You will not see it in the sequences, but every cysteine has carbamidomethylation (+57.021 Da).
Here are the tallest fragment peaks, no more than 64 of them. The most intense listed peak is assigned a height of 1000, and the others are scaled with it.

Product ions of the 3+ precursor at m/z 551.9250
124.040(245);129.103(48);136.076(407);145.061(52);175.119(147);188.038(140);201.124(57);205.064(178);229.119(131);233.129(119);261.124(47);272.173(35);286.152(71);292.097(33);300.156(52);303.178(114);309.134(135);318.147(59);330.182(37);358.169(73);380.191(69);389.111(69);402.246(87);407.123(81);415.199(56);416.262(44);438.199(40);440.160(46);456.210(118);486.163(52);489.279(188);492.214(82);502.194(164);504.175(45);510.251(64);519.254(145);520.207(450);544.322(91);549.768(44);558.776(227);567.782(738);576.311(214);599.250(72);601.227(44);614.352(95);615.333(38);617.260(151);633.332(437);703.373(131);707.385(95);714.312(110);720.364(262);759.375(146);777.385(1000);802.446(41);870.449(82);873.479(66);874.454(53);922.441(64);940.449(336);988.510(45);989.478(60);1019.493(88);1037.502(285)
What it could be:
#1 GM(ox)SDLPPYGSGSSVQR: 99%
Mods: oxidation on M2
Error: +4.1 ppm
Order not fixed by the main ion series: G1-M2
Assigned peaks: 777.385 [y8] | 567.782 [y11^2] | 520.207 [b5] | 633.332 [y6] | 136.076 [immonium Y] | 940.449 [y9] | 1037.502 [y10] | 720.364 [y7] | 558.776 [y11-H2O^2] | 576.311 [y5] | 489.279 [y4] | 205.064 [b2] | 502.194 [b5-H2O] | 617.260 [b6] | 175.119 [y1] | 759.375 [y8-H2O] | 519.254 [y10^2] | 229.119 [DL internal] | 233.129 [PY-CO internal] | 456.210 [b5-CH4SO] | 303.178 [y2] | 714.312 [b7] | 1019.493 [y10-H2O] | 402.246 [y3] | 492.214 [a5] | 407.123 [b4] | 599.250 [b6-H2O] | 286.152 [y2-NH3] | 389.111 [b4-H2O] | 380.191 [y8-H2O^2] | 510.251 [y10-H2O^2] | 922.441 [y9-H2O] | 318.147 [PYG internal] | 201.124 [DL-CO internal] | 415.199 [PPYG internal] | 145.061 [GS internal] | 261.124 [PY internal] | 292.097 [b3]

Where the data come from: The sample originates from Homo sapiens. Digestion was done with trypsin. How were the ions fragmented? By HCD.